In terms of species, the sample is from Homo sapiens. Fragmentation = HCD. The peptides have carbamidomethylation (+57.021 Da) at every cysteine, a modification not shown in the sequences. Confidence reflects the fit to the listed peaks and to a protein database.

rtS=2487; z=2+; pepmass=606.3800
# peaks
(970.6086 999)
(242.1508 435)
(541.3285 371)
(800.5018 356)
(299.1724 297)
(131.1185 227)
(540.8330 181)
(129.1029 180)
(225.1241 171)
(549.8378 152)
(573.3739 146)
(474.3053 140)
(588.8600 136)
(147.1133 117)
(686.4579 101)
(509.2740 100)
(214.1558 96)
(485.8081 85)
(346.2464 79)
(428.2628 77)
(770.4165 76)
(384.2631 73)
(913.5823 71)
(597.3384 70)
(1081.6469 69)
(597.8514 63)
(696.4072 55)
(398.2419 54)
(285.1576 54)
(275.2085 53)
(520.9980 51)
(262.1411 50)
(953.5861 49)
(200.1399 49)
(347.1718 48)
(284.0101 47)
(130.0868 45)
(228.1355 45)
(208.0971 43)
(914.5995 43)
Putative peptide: IQGINLVQAKK, probability 99%
PTMs: none
Error: +4.7 ppm
From protein: Large ribosomal subunit protein bL12m (MRPL12, P52815)
Location: 153-163
Protein's organism: Homo sapiens
Stretches of unproven order: none
Peak labels:
y(1)+: 147.1133
y(2)+: 275.2085
y(3)+: 346.2464
y(4)+: 474.3053
y(5)+: 573.3739
y(6)+: 686.4579
y(7)+: 800.5018
y(8)+: 913.5823
y(9)+: 970.6086
y(9)++: 485.8081
y(10)++: 549.8378
b(2)+: 242.1508
b(3)+: 299.1724
y(1)-H2O+: 129.1029
y(1)-NH3+: 130.0868
y(9)-NH3+: 953.5861
y(10)-NH3+: 1081.6469
y(10)-NH3++: 541.3285
b(2)-NH3+: 225.1241
b(5)-NH3+: 509.2740
a(2)+: 214.1558
int(AK): 200.1399
int(IN): 228.1355
int(GIN): 285.1576
int(GINL): 398.2419